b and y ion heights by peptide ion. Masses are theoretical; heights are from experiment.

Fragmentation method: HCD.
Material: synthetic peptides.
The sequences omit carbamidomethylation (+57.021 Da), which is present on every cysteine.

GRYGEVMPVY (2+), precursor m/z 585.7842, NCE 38
793.366 | 100 (b7)
662.326 | 53 (b6)
563.257 | 42 (b5)
794.375 | 27 (y7)
182.081 | 23 (y1)
378.202 | 15 (y3)
281.150 | 8 (y2)
989.487 | 8 (b9)
890.419 | 4 (b8)
214.130 | 3 (b2)
331.666 | 3 (b6++)
397.187 | 2 (b7++)

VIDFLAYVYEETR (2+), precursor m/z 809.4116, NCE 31
1030.484 | 100 (y8)
959.447 | 71 (y7)
328.187 | 63 (b3)
1405.663 | 40 (y11)
796.384 | 38 (y6)
697.315 | 36 (y5)
1143.568 | 34 (y9)
213.160 | 29 (b2)
475.255 | 26 (b4)
175.119 | 18 (y1)
276.167 | 16 (y2)
1290.636 | 14 (y10)
534.252 | 11 (y4)
405.209 | 9 (y3)
588.339 | 7 (b5)
659.376 | 6 (b6)
822.440 | 3 (b7)
1518.747 | 1 (y12)

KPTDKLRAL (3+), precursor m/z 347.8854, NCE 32
816.494 | 100 (y7)
600.419 | 82 (y5)
472.324 | 81 (y4)
715.446 | 66 (y6)
359.240 | 47 (y3)
457.277 | 35 (y8++)
408.751 | 22 (y7++)
342.208 | 11 (b6++)
442.230 | 10 (b4)
132.102 | 7 (y1)
300.713 | 7 (y5++)
226.155 | 6 (b2)
358.227 | 6 (y6++)
203.139 | 3 (y2)
327.203 | 2 (b3)
570.325 | 1 (b5)

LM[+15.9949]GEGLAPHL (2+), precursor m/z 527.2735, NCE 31
366.214 | 100 (y3)
793.420 | 94 (y8)
607.356 | 34 (y6)
269.161 | 29 (y2)
261.127 | 28 (b2)
437.251 | 24 (y4)
940.456 | 10 (y9)
470.731 | 9 (y9++)
318.148 | 7 (b3)
132.102 | 6 (y1)
550.335 | 6 (y5)
736.399 | 5 (y7)
447.191 | 4 (b4)
688.333 | 3 (b7)

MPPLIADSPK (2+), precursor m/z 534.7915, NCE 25
840.483 | 100 (y8)
469.271 | 81 (y9++)
420.745 | 31 (y8++)
229.101 | 24 (b2)
937.535 | 21 (y9)
630.346 | 7 (y6)
517.262 | 5 (y5)
331.198 | 4 (y3)
326.153 | 3 (b3)
743.430 | 3 (y7)
439.237 | 2 (b4)
552.321 | 2 (b5)
738.385 | 1 (b7)

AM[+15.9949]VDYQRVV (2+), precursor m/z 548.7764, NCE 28
878.473 | 100 (y7)
779.405 | 55 (y6)
219.080 | 40 (b2)
664.378 | 26 (y5)
318.148 | 10 (b3)
501.314 | 10 (y4)
440.703 | 9 (b7++)
373.256 | 7 (y3)
513.258 | 5 (y8++)
433.175 | 4 (b4)
490.237 | 4 (b8++)
880.398 | 3 (b7)
217.155 | 2 (y2)
118.086 | 1 (y1)
596.238 | 1 (b5)
979.467 | 1 (b8)

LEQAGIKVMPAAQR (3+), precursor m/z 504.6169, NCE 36
542.305 | 100 (y5)
673.345 | 50 (y6)
772.413 | 49 (y7)
900.508 | 29 (y8)
175.119 | 19 (y1)
445.252 | 17 (y4)
271.656 | 16 (y5++)
243.134 | 15 (b2)
374.215 | 11 (y3)
571.329 | 8 (y11++)
1070.614 | 8 (y10)
699.880 | 7 (y13++)
371.193 | 6 (b3)
450.758 | 6 (y8++)
839.499 | 6 (b8)
612.335 | 5 (b6)
1141.651 | 5 (y11)
499.251 | 4 (b5)
635.358 | 4 (y12++)
1013.592 | 4 (y9)
303.178 | 2 (y2)

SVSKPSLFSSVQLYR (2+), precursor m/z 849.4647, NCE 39
1296.695 | 100 (y11)
175.119 | 47 (y1)
187.108 | 39 (b2)
999.526 | 26 (y8)
852.457 | 23 (y7)
1199.642 | 18 (y10)
1112.610 | 13 (y9)
338.182 | 9 (y2)
765.425 | 9 (y6)
451.266 | 8 (y3)
274.140 | 7 (b3)
579.325 | 7 (y4)
678.393 | 7 (y5)
1511.822 | 4 (y13)
499.287 | 2 (b5)
1424.790 | 2 (y12)

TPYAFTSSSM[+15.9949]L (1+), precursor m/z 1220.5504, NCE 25
681.324 | 100 (b6)
580.277 | 97 (b5)
641.281 | 72 (y6)
788.349 | 68 (y7)
433.208 | 49 (b4)
859.387 | 48 (y8)
1089.456 | 48 (b10)
768.356 | 45 (b7)
855.388 | 41 (b8)
942.420 | 40 (b9)
1022.450 | 24 (y9)
540.233 | 21 (y5)
1119.503 | 18 (y10)
362.171 | 15 (b3)
279.137 | 14 (y2)
453.201 | 14 (y4)
366.169 | 12 (y3)
199.108 | 6 (b2)

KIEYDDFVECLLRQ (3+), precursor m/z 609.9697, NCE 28
818.419 | 100 (y6)
911.415 | 100 (b7)
689.376 | 74 (y5)
416.262 | 51 (y3)
841.416 | 51 (b13++)
303.178 | 47 (y2)
764.346 | 44 (b6)
529.346 | 38 (y4)
1010.483 | 35 (b8)
147.076 | 27 (y1)
345.192 | 19 (y5++)
409.713 | 13 (y6++)
917.487 | 11 (y7)
1139.526 | 10 (b9)
649.319 | 7 (b5)
570.266 | 6 (b9++)
459.247 | 5 (y7++)
505.745 | 5 (b8++)
1299.556 | 5 (b10)
371.229 | 4 (b3)
265.176 | 3 (y4++)
456.211 | 3 (b7++)
534.292 | 3 (b4)
650.282 | 3 (b10++)
242.186 | 2 (b2)
382.677 | 2 (b6++)

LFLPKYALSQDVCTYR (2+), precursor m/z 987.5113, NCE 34
1375.631 | 100 (y11)
1212.568 | 99 (y10)
1600.779 | 97 (y13)
1028.447 | 81 (y8)
261.160 | 77 (b2)
800.893 | 70 (y13++)
1141.531 | 57 (y9)
698.329 | 52 (y5)
175.119 | 29 (y1)
1503.726 | 28 (y12)
941.415 | 22 (y7)
857.435 | 19 (y14++)
752.367 | 18 (y12++)
813.356 | 15 (y6)
599.261 | 12 (y4)
338.182 | 8 (y2)

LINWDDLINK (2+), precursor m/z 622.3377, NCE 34
1017.500 | 100 (y8)
227.175 | 42 (b2)
717.378 | 40 (y6)
261.156 | 39 (y2)
903.457 | 35 (y7)
374.240 | 21 (y3)
602.351 | 21 (y5)
341.218 | 16 (b3)
487.324 | 16 (y4)
147.113 | 13 (y1)
1130.584 | 11 (y9)
757.352 | 9 (b6)